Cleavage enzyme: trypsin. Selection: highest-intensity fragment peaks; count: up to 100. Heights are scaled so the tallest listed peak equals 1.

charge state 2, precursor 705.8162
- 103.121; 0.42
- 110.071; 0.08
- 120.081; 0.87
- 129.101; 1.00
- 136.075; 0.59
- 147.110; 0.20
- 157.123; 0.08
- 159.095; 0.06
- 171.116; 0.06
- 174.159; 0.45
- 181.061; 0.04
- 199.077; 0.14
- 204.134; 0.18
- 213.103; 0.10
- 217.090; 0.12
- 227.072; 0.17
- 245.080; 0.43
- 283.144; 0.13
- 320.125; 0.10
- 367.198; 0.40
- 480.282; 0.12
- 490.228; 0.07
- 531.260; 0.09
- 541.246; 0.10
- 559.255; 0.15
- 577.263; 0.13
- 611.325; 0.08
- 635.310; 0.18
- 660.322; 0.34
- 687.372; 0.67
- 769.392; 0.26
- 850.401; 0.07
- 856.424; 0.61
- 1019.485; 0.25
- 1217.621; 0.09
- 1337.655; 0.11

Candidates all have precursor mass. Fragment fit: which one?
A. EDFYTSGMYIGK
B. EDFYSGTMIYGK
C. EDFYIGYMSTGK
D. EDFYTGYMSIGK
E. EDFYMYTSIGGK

Answer: B

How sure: 0.99
Peak annotations: y1-H2O (129.101); imm(F) (120.081); y8 (856.424); imm(Y) (136.075); b2 (245.080); y3 (367.198); y7 (769.392); y9 (1019.485); y1 (147.110); y2 (204.134); y4 (480.282); y5 (611.325)